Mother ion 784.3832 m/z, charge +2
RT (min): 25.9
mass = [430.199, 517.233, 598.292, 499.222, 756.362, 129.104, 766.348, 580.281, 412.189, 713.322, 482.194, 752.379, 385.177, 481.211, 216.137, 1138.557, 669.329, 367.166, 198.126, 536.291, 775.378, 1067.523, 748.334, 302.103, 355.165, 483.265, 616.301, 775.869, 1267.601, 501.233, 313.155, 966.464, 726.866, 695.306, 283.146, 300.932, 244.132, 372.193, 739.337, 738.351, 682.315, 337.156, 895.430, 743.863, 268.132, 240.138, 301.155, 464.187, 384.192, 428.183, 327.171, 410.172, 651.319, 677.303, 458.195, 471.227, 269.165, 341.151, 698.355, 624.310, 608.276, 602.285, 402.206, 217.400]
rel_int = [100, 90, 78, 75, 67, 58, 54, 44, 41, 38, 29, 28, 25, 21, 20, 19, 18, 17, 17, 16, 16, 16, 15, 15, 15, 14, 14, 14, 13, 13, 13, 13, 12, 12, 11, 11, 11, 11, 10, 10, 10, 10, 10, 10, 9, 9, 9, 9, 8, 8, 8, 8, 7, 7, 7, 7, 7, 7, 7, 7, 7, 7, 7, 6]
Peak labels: y6 682.32 | y8 +NV 895.43 | y9 +A 966.46 | y10 +T 1067.52 | y11 +A 1138.56 | y12 +E 1267.60 | y13 2+ +K 698.36 | y14 2+ +G 726.87 | b3 +DGK 301.16 | b4 +E 430.20 | b5 +A 501.23 | b6 +T 602.29 | y1-H2O 129.10 | y2-H2O 216.14 | b3-H2O 283.15 | b4-H2O 412.19 | b8-H2O 2+ 385.18 | a4 402.21 | p-CH4SO 2+ 752.38 | p-H2O 2+ 775.38 | p-NH3 2+ 775.87 | int ATA 244.13
Possible identities:
* DGKEATANVTM[Oxidation]EASK: strong
Mods: oxidation on M11; Precursor error: +20.6 ppm; Share of listed intensity explained: 35%; Bonds covered: 8 of 14; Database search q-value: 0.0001; Measured neutral mass: 1566.752 Da

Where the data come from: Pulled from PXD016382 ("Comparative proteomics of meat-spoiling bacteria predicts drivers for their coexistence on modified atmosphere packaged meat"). Sample details: material: bacterial cells; medium: meat simulation medium; time: exponential growth phase. Peptides were produced with trypsin as the protease. Acquired on Q Exactive HF-X with HCD.